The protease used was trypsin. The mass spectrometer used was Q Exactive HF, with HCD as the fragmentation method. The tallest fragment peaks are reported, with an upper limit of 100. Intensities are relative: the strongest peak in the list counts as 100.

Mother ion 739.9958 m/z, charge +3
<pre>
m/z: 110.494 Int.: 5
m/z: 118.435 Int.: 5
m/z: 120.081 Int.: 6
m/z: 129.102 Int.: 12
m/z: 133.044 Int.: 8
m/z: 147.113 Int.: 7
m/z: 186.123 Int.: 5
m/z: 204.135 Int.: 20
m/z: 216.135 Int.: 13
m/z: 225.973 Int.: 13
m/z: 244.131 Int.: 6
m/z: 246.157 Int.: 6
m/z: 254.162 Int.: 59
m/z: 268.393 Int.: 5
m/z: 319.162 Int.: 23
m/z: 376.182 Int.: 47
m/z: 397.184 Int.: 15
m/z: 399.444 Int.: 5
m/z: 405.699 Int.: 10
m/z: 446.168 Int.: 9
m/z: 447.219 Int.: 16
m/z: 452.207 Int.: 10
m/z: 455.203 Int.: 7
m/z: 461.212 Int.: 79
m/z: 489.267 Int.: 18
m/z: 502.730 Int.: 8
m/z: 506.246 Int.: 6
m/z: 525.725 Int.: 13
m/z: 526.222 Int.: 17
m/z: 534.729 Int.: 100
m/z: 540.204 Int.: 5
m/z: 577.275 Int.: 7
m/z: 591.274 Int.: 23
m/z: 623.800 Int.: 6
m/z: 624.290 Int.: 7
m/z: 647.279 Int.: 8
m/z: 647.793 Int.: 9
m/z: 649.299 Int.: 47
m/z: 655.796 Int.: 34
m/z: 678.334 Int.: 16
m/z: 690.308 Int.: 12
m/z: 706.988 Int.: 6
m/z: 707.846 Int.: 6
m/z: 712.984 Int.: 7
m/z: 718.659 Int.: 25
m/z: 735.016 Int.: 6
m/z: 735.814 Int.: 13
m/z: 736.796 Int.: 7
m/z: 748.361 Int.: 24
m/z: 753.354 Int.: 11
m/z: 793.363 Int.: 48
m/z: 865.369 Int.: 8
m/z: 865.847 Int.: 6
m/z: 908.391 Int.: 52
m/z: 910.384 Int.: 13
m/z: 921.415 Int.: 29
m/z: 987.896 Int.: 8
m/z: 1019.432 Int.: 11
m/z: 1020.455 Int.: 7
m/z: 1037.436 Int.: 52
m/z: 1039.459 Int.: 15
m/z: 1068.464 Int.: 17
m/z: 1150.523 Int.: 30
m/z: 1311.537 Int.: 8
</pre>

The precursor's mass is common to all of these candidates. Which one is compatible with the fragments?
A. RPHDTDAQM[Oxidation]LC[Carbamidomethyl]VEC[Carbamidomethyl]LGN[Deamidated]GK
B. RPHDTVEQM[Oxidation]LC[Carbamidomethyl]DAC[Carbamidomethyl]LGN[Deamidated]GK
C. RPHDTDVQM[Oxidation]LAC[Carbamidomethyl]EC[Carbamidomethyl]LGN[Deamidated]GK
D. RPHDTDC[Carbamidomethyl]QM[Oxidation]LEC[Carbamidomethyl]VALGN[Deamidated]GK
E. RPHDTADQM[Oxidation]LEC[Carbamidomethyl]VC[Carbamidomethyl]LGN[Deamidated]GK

Answer: E (RPHDTADQM[Oxidation]LEC[Carbamidomethyl]VC[Carbamidomethyl]LGN[Deamidated]GK). Ion matches (b and y): 18 for A, 9 for B, 9 for C, 8 for D and 23 for E.

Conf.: 99%
Identified fragments: b9^2+ = 534.729, b8^2+ = 461.212, b2 = 254.162, y9 = 1037.436, y8 = 908.391, b7 = 793.363, y4 = 376.182, y6 = 649.299, b11^2+ = 655.796, y10 = 1150.523, b8 = 921.415, prec-CH4SO^3+ = 718.659, y7 = 748.361, y3 = 319.162, b10^2+ = 591.274, y2 = 204.135, y5 = 489.267, b9 = 1068.464, b9-NH3^2+ = 526.222, b6 = 678.334, b7^2+ = 397.184, b12^2+ = 735.814, b9-H2O^2+ = 525.725, y1-H2O = 129.102, y9-H2O = 1019.432, b8-H2O^2+ = 452.207, int(C[Carbamidomethyl]LGN[Deamidated]) = 446.168, b14^2+ = 865.369, imm(C(cam)) = 133.044, b11-NH3^2+ = 647.279, y1 = 147.113, b4 = 506.246, y2-H2O = 186.123